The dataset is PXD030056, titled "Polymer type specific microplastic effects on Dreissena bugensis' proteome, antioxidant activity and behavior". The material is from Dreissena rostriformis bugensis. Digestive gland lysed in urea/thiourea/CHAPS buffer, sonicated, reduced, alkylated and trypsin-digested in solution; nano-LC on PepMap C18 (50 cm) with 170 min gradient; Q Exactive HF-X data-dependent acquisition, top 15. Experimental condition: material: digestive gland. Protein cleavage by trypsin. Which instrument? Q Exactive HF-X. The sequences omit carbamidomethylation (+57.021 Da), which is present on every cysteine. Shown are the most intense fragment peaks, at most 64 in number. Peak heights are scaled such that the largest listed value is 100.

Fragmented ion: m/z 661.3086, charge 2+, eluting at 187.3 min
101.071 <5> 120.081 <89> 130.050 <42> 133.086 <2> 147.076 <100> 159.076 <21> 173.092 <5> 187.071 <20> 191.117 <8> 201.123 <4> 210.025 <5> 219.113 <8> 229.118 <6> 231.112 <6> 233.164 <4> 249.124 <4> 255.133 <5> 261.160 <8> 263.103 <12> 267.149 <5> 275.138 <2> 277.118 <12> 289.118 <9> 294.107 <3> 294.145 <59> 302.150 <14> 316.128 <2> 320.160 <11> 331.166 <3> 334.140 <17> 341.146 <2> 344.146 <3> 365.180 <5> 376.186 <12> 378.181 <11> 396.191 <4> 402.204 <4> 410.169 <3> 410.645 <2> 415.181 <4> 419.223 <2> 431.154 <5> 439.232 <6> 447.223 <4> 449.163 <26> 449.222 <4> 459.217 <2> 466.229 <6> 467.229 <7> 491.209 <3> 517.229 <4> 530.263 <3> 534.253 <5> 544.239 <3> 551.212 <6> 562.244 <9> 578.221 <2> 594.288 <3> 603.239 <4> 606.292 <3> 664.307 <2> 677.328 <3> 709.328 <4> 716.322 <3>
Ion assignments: 147.076 -> y1, 294.145 -> y2, 365.180 -> y3, 466.229 -> y4, 187.071 -> b2, 334.140 -> b3, 449.163 -> b4, 130.050 -> y1-17, 277.118 -> y2-17, 316.128 -> b3-18, 431.154 -> b4-18, 544.239 -> b5-18, 159.076 -> a2, 173.092 -> internal TA, 191.117 -> internal AF-28, 201.123 -> internal DL-28, 219.113 -> internal AF, 229.118 -> internal DL, 231.112 -> internal FT-18, 233.164 -> internal LF-28, 249.124 -> internal FT, 261.160 -> internal LF, 263.103 -> internal FD, 302.150 -> internal FTA-18, 320.160 -> internal FTA, 376.186 -> internal FDL, 378.181 -> internal FFT-18, 396.191 -> internal FFT, 447.223 -> internal AFDL, 467.229 -> internal FFTA, 101.071 -> imm(Q), 120.081 -> imm(F)
Sequence: DAFDLFFTAFQ
Confidence: high
Modified residues: none
Chemical formula: C65H84N12O18
Theoretical neutral mass: 1320.6027 Da
Mass error: -0.0 ppm
Backbone bonds with an ion: 7 of 10
Protein match: NodB homology domain-containing protein (DPMN_078222, A0A9D3YNE7)
Residues: 244-254